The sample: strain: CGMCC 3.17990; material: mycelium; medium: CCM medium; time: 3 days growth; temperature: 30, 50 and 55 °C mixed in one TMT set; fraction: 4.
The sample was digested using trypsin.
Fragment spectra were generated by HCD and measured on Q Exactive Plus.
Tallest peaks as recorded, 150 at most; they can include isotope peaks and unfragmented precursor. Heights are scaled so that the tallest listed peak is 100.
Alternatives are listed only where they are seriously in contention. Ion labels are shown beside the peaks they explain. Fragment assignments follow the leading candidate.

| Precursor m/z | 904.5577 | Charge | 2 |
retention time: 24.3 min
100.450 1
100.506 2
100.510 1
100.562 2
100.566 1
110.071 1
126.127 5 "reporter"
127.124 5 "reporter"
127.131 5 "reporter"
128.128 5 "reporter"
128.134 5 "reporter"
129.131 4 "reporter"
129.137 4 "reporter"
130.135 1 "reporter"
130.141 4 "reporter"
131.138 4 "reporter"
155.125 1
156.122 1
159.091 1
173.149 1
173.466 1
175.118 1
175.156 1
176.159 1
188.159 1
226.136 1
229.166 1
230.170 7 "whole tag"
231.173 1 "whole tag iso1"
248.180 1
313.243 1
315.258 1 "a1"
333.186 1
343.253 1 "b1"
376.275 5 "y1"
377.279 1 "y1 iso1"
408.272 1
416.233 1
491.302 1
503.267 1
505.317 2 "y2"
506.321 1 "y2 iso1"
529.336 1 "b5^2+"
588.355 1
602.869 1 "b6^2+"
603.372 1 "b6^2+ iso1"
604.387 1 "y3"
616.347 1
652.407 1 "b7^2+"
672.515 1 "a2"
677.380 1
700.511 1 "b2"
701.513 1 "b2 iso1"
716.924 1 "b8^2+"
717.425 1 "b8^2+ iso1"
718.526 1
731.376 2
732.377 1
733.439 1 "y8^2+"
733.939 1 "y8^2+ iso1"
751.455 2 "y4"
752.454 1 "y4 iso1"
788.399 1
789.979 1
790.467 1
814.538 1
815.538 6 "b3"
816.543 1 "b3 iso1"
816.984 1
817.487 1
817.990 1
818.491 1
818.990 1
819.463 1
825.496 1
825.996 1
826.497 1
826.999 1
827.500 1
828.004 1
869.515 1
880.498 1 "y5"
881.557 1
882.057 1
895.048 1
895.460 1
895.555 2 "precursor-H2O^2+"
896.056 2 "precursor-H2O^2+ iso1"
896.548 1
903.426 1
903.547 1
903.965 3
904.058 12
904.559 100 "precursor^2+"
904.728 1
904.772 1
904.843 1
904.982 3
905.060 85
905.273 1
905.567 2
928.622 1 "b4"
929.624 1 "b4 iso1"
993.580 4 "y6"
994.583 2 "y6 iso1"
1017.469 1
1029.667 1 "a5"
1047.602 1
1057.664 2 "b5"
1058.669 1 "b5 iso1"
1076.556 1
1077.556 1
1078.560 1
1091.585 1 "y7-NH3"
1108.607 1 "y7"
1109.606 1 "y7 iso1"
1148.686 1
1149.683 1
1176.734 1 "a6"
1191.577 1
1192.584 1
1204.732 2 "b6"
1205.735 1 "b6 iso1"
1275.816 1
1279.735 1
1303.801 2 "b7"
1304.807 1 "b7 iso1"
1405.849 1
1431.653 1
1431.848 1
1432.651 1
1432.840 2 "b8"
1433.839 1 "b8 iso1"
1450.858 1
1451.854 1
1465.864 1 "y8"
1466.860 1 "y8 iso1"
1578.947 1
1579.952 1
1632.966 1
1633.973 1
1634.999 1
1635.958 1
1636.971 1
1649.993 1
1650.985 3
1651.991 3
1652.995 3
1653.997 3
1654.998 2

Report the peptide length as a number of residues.
Residues: 9.

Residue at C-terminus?
K, lysine.

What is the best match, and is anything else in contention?
1. (+229.16)-LK(+229.16)DIEFVEK(+229.16) (firm)

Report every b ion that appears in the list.
b1, b2, b3, b4, b5, b6, b7 and b8.

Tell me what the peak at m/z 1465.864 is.
The peak at m/z 1465.864 is y8: the last 8 residues (KDIEFVEK), charge 1+.

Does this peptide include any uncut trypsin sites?
The count is 1, after K2.